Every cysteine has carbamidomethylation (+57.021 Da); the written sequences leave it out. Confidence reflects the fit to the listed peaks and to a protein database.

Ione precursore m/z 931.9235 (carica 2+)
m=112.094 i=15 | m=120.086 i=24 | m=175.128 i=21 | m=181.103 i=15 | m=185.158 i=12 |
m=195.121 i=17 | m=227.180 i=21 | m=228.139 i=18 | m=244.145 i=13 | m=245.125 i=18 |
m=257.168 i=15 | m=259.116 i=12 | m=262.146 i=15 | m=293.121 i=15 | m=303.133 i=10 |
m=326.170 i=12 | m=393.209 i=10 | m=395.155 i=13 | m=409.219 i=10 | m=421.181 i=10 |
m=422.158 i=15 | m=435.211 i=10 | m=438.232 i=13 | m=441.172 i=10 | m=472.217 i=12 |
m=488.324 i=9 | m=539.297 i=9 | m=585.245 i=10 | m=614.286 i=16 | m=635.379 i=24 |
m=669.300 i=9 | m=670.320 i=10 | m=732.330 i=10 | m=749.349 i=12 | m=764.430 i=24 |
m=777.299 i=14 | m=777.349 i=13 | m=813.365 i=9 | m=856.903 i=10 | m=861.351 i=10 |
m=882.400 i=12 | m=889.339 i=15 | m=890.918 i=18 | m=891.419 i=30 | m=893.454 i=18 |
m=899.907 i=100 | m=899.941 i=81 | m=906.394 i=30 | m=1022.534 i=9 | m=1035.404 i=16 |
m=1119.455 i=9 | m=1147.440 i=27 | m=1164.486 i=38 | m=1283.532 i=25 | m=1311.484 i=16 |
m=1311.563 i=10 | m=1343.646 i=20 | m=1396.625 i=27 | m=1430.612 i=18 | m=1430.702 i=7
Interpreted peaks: 244.145 (y2-H2O), 245.125 (y2-NH3), 262.146 (y2), 421.181 (b7^2), 438.232 (y7-H2O^2), 488.324 (y4), 614.286 (b6-CH4SO), 635.379 (y5), 764.430 (y6), 777.349 (b7-CH4SO), 893.454 (y7), 899.941 (p-CH4SO^2), 906.394 (b8-CH4SO), 1022.534 (y8), 1164.486 (b10-CH4SO), 1311.563 (b11-CH4SO), 1343.646 (y11), 1430.702 (y12)
Top hit: RM[Oxidation]ESSAYEEEFLLSR - 99%
Molecular formula: C79H123N21O29S
Precursor error: -10.3 ppm
Share of listed intensity explained: 34%
Bond coverage: 8 of 14
Protein: ATP-dependent Clp protease ATP-binding subunit ClpX (clpX, Q9ZJL8)
Species: Helicobacter pylori
Residues whose order the peaks leave open: R1-E3, S5-Y7, S14-R15

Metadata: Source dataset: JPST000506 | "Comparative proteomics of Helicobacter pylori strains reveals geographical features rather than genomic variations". Sample details: organism: Helicobacter pylori. For digestion, trypsin was used.